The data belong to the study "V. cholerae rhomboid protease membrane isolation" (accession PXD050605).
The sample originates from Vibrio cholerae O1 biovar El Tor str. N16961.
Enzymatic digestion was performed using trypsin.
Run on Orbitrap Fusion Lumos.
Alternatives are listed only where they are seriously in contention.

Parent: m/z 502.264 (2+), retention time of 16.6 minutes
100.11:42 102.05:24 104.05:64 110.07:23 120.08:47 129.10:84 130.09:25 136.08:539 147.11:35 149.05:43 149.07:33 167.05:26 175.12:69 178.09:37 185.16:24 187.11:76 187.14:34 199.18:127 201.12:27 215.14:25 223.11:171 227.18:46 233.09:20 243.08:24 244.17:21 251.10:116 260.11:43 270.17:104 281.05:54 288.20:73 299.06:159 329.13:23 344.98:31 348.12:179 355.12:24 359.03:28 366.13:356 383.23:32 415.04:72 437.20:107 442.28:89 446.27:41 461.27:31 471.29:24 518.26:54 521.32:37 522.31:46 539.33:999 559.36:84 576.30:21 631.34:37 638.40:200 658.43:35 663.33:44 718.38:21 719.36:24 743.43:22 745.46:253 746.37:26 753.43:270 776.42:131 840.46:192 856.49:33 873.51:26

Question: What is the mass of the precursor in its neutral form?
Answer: From (m/z − 1.00728) × 2 we get 1002.513 Da.

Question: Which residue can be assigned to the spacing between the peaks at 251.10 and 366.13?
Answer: The gap equals 115.03 and corresponds to aspartate (D), which has a residue mass of 115.03.

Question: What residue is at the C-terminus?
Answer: It is arginine (R).

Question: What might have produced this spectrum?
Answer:
1. YSDVPPGLR (99%)

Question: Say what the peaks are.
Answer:
* 539.33 = y5
* 136.08 = immonium Y
* 366.13 = b3
* 753.43 = y7
* 638.40 = y6
* 840.46 = y8
* 348.12 = b3-18
* 223.11 = a2
* 251.10 = b2
* 270.17 = y5^2
* 442.28 = y4
* 288.20 = y2
* 175.12 = y1
* 522.31 = y5-17
* 233.09 = b2-18